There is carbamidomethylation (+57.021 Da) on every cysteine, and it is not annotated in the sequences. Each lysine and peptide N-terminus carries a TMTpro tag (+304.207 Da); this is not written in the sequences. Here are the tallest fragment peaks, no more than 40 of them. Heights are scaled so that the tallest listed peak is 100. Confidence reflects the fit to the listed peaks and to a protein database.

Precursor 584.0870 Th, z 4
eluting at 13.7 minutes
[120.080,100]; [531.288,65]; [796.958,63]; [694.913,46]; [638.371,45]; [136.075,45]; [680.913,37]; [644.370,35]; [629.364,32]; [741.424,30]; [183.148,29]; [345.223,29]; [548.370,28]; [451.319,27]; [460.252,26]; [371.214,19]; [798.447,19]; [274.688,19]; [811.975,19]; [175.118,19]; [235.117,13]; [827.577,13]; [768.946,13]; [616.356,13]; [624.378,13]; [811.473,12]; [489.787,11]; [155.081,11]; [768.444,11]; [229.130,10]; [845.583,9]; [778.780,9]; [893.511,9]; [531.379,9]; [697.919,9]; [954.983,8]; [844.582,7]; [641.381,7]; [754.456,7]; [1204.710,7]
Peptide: EAGFLRPVTIFGPIADVAR
How sure: confident
Next best: none found
PTMs: only the fixed ones
Elemental formula: C102[13C]7H174N26[15N]2O28
Monoisotopic mass: 2332.3228 Da
Protein's organism: Homo sapiens
Neutral mass: 2332.319 Da
Order not fixed by the main ion series: E1-R6, P7-T9, V17-A18
Ions assigned:
  175.118 y1
  345.223 y3
  460.252 y4
  531.288 y5
  644.370 y6
  741.424 y7
  371.214 y7^2+
  798.447 y8
  489.787 b6^2+
  638.371 b9^2+
  694.913 b10^2+
  768.444 b11^2+
  796.958 b12^2+
  229.130 y2-NH3
  629.364 b9-H2O^2+
  893.511 b14-NH3^2+
  155.081 internal GP
  120.080 immonium F
  768.946 b11^2+ isotope

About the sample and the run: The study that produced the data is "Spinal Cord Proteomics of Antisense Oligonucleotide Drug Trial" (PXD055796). The sample was sourced from Homo sapiens. Recorded for this sample: run type: fraction series; material: spinal cord tissue; extract: high-pH reversed-phase peptide fraction; fraction: 28. The proteins had been digested by trypsin. MS2 spectra: HCD, acquired on Orbitrap Astral.